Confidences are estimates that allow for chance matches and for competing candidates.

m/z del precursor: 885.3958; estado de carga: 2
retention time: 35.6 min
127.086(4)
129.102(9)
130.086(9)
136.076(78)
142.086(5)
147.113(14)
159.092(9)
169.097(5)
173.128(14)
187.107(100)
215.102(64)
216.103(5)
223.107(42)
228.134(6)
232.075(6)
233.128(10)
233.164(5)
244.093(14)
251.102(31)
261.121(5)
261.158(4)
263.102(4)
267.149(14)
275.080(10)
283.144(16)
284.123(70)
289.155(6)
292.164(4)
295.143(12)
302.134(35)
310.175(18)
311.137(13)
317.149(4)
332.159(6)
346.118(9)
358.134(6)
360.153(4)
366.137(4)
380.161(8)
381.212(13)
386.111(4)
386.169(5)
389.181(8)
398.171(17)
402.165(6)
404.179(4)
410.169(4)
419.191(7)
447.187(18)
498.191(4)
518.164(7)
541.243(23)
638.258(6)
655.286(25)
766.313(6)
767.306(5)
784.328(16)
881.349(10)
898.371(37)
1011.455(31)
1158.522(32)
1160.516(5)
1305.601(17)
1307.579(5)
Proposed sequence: DVSYFFLNENC(cam)AYK, confident, 99%
Mods: carbamidomethylation on C11 | Theoretical neutral mass: 1768.7767 Da | Error: +0.2 ppm | Taxon: Plasmodium falciparum | Precursor neutral mass: 1768.777 Da | Order taken from the database: D1-V2
Fragment ions:
mz,ion
129.102,y1-H2O
130.086,y1-NH3
136.076,Y immonium
147.113,y1
187.107,a2
215.102,b2
216.103,b2 iso1
223.107,internal-SY-CO
228.134,internal-LN
232.075,internal-C(cam)A
233.164,internal-FL-CO
244.093,internal-NE
251.102,internal-SY
261.158,internal-FL
267.149,internal-FF-CO
275.080,internal-NC(cam)
283.144,internal-YF-CO
284.123,b3-H2O
292.164,y2-H2O
295.143,internal-FF
302.134,b3
310.175,y2
311.137,internal-YF
346.118,internal-NC(cam)A
358.134,internal-NEN
380.161,internal-SYF-H2O
381.212,y3
398.171,internal-SYF
447.187,b4-H2O
518.164,internal-NENC(cam)
541.243,y4
638.258,y5-NH3
655.286,y5
766.313,y6-H2O
767.306,y6-NH3
784.328,y6
881.349,y7-NH3
898.371,y7
1011.455,y8
1158.522,y9
1305.601,y10

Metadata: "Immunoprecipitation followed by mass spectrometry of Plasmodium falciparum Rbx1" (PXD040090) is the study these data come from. Species of origin: Plasmodium falciparum 3D7. Sample details: treatment: Myc-Trap immunoprecipitation; extract: anti-Myc immunoprecipitate eluate. Protein cleavage by trypsin. Which instrument and fragmentation? Q Exactive HF and HCD.